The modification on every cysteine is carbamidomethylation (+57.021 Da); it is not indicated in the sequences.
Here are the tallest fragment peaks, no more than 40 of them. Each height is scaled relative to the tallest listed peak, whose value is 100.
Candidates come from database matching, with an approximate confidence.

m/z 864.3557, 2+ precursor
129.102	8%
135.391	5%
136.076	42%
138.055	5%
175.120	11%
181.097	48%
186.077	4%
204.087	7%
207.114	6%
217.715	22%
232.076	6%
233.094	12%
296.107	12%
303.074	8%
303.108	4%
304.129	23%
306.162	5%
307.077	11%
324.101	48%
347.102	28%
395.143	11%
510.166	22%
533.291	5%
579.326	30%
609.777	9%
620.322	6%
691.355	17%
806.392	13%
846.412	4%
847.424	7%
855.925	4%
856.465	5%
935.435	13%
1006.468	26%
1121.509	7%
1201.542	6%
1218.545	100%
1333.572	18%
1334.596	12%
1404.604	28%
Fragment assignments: 1218.545 -> y11, 324.101 -> b2, 136.076 -> imm. Y, 1404.604 -> y13, 347.102 -> internal CAD, 1006.468 -> y9, 510.166 -> b4, 1333.572 -> y12, 691.355 -> y6, 935.435 -> y8, 806.392 -> y7, 296.107 -> a2, 175.120 -> y1, 395.143 -> b3, 609.777 -> y11++, 1121.509 -> y10, 232.076 -> internal CA, 620.322 -> y5, 1201.542 -> y11-NH3, 306.162 -> y2, 533.291 -> y4
Matches:
1. YCADPDAEDASNIMR (secure, 99%)
PTMs: only the fixed ones
Molecular formula: C69H106N20O28S2
Calculated mass: 1726.6927 Da
Error: +2.4 ppm
Matched intensity: 66%
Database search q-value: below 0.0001
Observed mass: 1726.697 Da
Order not fixed by the main ion series: Y1-C2, N12-I13

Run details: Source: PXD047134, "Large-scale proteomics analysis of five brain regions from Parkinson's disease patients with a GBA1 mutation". Organism: Homo sapiens. Sample conditions: material: brain tissue; clinical group: idiopathic Parkinson's disease. Protease used: trypsin. Fragmentation by HCD; spectra measured on Q Exactive HF.